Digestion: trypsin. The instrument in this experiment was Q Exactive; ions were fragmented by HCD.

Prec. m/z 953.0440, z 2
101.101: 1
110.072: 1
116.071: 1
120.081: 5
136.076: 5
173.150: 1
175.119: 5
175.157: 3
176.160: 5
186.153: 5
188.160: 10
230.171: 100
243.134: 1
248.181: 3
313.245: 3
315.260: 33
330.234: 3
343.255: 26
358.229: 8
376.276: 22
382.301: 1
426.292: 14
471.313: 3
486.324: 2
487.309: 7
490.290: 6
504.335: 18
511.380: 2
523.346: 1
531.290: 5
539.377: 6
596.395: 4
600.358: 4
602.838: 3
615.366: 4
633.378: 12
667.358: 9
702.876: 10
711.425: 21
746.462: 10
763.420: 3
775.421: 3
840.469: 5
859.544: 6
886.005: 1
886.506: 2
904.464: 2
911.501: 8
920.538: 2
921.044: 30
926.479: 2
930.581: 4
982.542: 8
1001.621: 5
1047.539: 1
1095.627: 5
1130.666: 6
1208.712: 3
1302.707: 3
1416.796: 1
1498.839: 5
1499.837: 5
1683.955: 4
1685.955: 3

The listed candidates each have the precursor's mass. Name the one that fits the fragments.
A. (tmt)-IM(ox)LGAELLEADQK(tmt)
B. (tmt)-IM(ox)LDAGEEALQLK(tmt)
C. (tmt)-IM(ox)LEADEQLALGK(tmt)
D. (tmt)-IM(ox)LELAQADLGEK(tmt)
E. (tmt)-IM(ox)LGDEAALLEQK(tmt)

E: (tmt)-IM(ox)LGDEAALLEQK(tmt).

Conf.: high, 99%
Fragment assignments:
376.28	y1
504.34	y2
633.38	y3
746.46	y4
859.54	y5
930.58	y6
1001.62	y7
1130.67	y8
1302.71	y10
343.26	b1
490.29	b2
775.42	b5
904.46	b6
486.32	y2-H2O
487.31	y2-NH3
615.37	y3-H2O
1498.84	y12-CH4SO
426.29	b2-CH4SO
539.38	b3-CH4SO
596.40	b4-CH4SO
711.43	b5-CH4SO
840.47	b6-CH4SO
911.50	b7-CH4SO
982.54	b8-CH4SO
1095.63	b9-CH4SO
1208.71	b10-CH4SO
315.26	a1
921.04	precursor-CH4SO^2+
230.17	tag ion
1499.84	y12-CH4SO isotope